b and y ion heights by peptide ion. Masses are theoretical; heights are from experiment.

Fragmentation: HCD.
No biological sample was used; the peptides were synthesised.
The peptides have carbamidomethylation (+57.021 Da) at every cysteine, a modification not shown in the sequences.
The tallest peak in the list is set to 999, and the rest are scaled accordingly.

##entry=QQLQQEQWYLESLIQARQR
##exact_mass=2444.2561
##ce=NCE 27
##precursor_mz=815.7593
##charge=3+
    175.119 | 34 = y1
    257.124 | 220 = b2
    370.208 | 169 = b3
    486.291 | 68 = y8 2+
    498.267 | 34 = b4
    550.812 | 102 = y9 2+
    607.354 | 102 = y10 2+
    688.886 | 254 = y11 2+
    781.926 | 339 = y12 2+
    845.955 | 491 = y13 2+
    910.476 | 711 = y14 2+
    971.574 | 17 = y8
    974.505 | 999 = y15 2+
    1038.535 | 660 = y16 2+
    1095.077 | 830 = y17 2+
    1159.106 | 17 = y18 2+

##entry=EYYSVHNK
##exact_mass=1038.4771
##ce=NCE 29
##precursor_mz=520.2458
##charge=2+
    147.113 | 350 = y1
    261.156 | 340 = y2
    293.113 | 240 = b2
    374.193 | 280 = y6 2+
    398.215 | 569 = y3
    455.725 | 140 = y7 2+
    497.283 | 240 = y4
    584.315 | 979 = y5
    747.378 | 999 = y6
    910.442 | 50 = y7

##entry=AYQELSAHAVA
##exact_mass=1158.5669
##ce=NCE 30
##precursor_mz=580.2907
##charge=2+
    189.123 | 150 = y2
    235.108 | 969 = b2
    260.160 | 80 = y3
    334.690 | 90 = y7 2+
    363.166 | 589 = b3
    397.219 | 390 = y4
    450.714 | 519 = b8 2+
    463.241 | 260 = y9 2+
    468.257 | 210 = y5
    486.233 | 290 = b9 2+
    492.209 | 360 = b4
    555.289 | 689 = y6
    605.293 | 80 = b5
    668.373 | 719 = y7
    797.415 | 999 = y8
    900.421 | 120 = b8
    925.474 | 639 = y9
    971.458 | 539 = b9

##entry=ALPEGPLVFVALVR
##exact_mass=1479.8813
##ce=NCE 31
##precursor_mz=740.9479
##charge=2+
    175.119 | 60 = y1
    185.128 | 50 = b2
    387.271 | 20 = y3
    458.309 | 50 = y4
    468.245 | 20 = b5
    507.329 | 30 = y9 2+
    535.840 | 30 = y10 2+
    557.377 | 70 = y5
    600.361 | 20 = y11 2+
    648.887 | 999 = y12 2+
    704.445 | 280 = y6
    705.429 | 80 = y13 2+
    803.514 | 110 = y7
    916.598 | 40 = y8
    1013.651 | 210 = y9
    1023.587 | 10 = b10
    1070.672 | 370 = y10
    1199.715 | 110 = y11
    1296.767 | 130 = y12

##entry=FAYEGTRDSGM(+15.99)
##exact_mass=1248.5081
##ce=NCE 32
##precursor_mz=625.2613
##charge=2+
    166.053 | 140 = y1
    219.113 | 470 = b2
    223.075 | 70 = y2
    310.107 | 30 = y3
    382.176 | 110 = b3
    425.134 | 10 = y4
    434.677 | 10 = y8 2+
    511.219 | 20 = b4
    516.209 | 70 = y9 2+
    581.235 | 60 = y5
    682.282 | 90 = y6
    739.304 | 999 = y7
    825.389 | 10 = b7
    868.346 | 679 = y8
    940.416 | 70 = b8
    1027.448 | 40 = b9
    1031.410 | 679 = y9
    1084.469 | 90 = b10
    1102.447 | 200 = y10

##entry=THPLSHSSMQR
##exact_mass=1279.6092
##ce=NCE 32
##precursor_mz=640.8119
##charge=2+
    175.119 | 20 = y1
    239.114 | 589 = b2
    336.167 | 30 = b3
    373.174 | 10 = y6 2+
    416.690 | 60 = y7 2+
    449.251 | 20 = b4
    473.232 | 20 = y8 2+
    521.250 | 20 = y4
    521.759 | 559 = y9 2+
    590.288 | 40 = y10 2+
    608.282 | 60 = y5
    745.341 | 60 = y6
    832.373 | 110 = y7
    945.457 | 60 = y8
    1042.510 | 999 = y9

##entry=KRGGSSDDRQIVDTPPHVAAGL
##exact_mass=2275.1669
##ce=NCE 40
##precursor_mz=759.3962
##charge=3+
    132.102 | 30 = y1
    189.123 | 40 = y2
    260.160 | 20 = y3
    285.203 | 30 = b2
    480.236 | 50 = b9 2+
    544.266 | 90 = b10 2+
    573.310 | 20 = b6
    600.808 | 160 = b11 2+
    650.342 | 150 = b12 2+
    659.362 | 30 = y13 2+
    688.337 | 170 = b7
    707.855 | 999 = b13 2+
    758.379 | 679 = b14 2+
    761.430 | 10 = y8
    803.364 | 80 = b8
    806.906 | 30 = b15 2+
    855.432 | 30 = b16 2+
    923.961 | 10 = b17 2+

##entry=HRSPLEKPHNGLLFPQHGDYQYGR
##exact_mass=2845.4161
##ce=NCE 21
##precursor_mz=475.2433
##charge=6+
    175.119 | 30 = y1
    198.106 | 40 = y3 2+
    232.140 | 290 = y2
    360.693 | 10 = b6 2+
    395.204 | 739 = y3
    399.548 | 10 = b10 3+
    407.520 | 20 = y10 3+
    418.555 | 50 = b11 3+
    424.741 | 10 = b7 2+
    456.249 | 599 = b12 3+
    493.944 | 999 = b13 3+
    498.220 | 20 = y8 2+
    523.262 | 20 = y4
    542.967 | 230 = b14 3+
    610.776 | 140 = y10 2+
    627.329 | 20 = b11 2+
    683.871 | 150 = b12 2+
    721.040 | 120 = b19 3+
    740.413 | 140 = b13 2+
    775.394 | 70 = b20 3+
    813.947 | 40 = b14 2+

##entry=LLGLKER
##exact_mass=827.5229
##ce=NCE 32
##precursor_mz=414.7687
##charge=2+
    175.119 | 210 = y1
    227.175 | 70 = b2
    273.174 | 20 = y4 2+
    284.197 | 50 = b3
    301.685 | 140 = y5 2+
    304.162 | 50 = y2
    358.227 | 270 = y6 2+
    432.257 | 150 = y3
    545.341 | 80 = y4
    602.362 | 999 = y5
    715.446 | 230 = y6

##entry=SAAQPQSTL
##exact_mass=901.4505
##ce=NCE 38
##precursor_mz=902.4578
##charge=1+
    132.102 | 55 = y1
    159.076 | 999 = b2
    230.114 | 616 = b3
    233.150 | 150 = y2
    320.182 | 41 = y3
    358.172 | 192 = b4
    448.240 | 137 = y4
    455.225 | 68 = b5
    545.293 | 876 = y5
    583.283 | 14 = b6

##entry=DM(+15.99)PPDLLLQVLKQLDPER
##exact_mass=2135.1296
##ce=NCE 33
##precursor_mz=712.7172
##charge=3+
    175.119 | 110 = y1
    263.070 | 320 = b2
    401.214 | 999 = y3
    443.243 | 50 = y7 2+
    499.785 | 20 = y8 2+
    516.241 | 80 = y4
    549.319 | 20 = y9 2+
    613.349 | 10 = y10 2+
    629.325 | 110 = y5
    669.891 | 40 = y11 2+
    726.433 | 40 = y12 2+
    757.384 | 240 = y6
    782.975 | 60 = y13 2+
    840.488 | 70 = y14 2+
    868.469 | 10 = b15 2+
    885.479 | 170 = y7
    889.015 | 310 = y15 2+
    937.541 | 919 = y16 2+
    998.563 | 140 = y8
    1097.631 | 80 = y9
    1225.690 | 100 = y10
    1338.774 | 80 = y11
    1451.858 | 30 = y12

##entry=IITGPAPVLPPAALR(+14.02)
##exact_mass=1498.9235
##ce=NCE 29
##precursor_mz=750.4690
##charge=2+
    189.135 | 20 = y1
    227.175 | 90 = b2
    328.223 | 30 = b3
    376.245 | 10 = y7 2+
    385.245 | 30 = b4
    474.305 | 280 = y9 2+
    541.346 | 30 = y5
    553.334 | 80 = b6
    558.350 | 80 = y11 2+
    586.861 | 50 = y12 2+
    637.385 | 130 = y13 2+
    638.398 | 619 = y6
    693.927 | 20 = y14 2+
    749.456 | 50 = b8
    751.482 | 200 = y7
    850.551 | 50 = y8
    862.540 | 30 = b9
    947.604 | 999 = y9
    1018.641 | 70 = y10
    1115.693 | 210 = y11
    1172.715 | 100 = y12
    1273.763 | 120 = y13

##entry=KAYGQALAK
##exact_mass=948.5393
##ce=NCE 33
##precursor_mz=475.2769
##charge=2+
    147.113 | 937 = y1
    200.139 | 250 = b2
    218.150 | 375 = y2
    331.234 | 156 = y3
    402.271 | 94 = y4
    530.330 | 94 = y5
    587.351 | 343 = y6
    619.320 | 343 = b6
    732.404 | 281 = b7
    750.414 | 780 = y7
    803.441 | 187 = b8
    821.452 | 999 = y8

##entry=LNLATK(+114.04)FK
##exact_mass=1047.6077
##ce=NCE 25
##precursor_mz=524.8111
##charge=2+
    147.113 | 50 = y1
    228.134 | 999 = b2
    294.181 | 100 = y2
    341.218 | 290 = b3
    411.248 | 60 = y6 2+
    412.255 | 70 = b4
    468.269 | 110 = y7 2+
    513.303 | 20 = b5
    536.319 | 130 = y3
    637.367 | 569 = y4
    708.404 | 719 = y5
    755.441 | 20 = b6
    821.488 | 639 = y6
    902.509 | 20 = b7
    935.531 | 160 = y7